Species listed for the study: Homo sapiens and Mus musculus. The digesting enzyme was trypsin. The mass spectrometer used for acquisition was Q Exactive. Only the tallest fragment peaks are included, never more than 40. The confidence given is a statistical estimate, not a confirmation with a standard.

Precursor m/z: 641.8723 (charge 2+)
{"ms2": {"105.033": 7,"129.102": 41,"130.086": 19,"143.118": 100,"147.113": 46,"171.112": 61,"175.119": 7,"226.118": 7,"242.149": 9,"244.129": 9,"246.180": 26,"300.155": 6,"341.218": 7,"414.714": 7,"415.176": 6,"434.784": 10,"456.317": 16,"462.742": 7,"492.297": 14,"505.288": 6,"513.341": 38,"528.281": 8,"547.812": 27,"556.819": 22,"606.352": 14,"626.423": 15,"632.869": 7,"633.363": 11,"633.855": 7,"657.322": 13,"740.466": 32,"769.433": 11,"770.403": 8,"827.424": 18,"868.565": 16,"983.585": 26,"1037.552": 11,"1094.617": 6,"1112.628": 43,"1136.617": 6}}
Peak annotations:
| m/z | ion |
|---|---|
| 147.113 | y1 |
| 246.180 | y2 |
| 456.317 | y4 |
| 513.341 | y5 |
| 626.423 | y6 |
| 740.466 | y7 |
| 868.565 | y8 |
| 434.784 | y8 2+ |
| 983.585 | y9 |
| 492.297 | y9 2+ |
| 1112.628 | y10 |
| 556.819 | y10 2+ |
| 606.352 | y11 2+ |
| 171.112 | b2 |
| 300.155 | b3 |
| 657.322 | b6 |
| 770.403 | b7 |
| 827.424 | b8 |
| 462.742 | b9 2+ |
| 1037.552 | b10 |
| 129.102 | y1-H2O |
| 130.086 | y1-NH3 |
| 1094.617 | y10-H2O |
| 547.812 | y10-H2O 2+ |
| 143.118 | a2 |
| 632.869 | precursor-H2O 2+ |
| 633.363 | precursor-NH3 2+ |
| 244.129 | int(DK) |
Possible identities:
1. AVEDKNIGPLVK 0.99
Formula: C57H99N15O18; Theoretical neutral mass: 1281.7293 Da; Intensity explained: 88%; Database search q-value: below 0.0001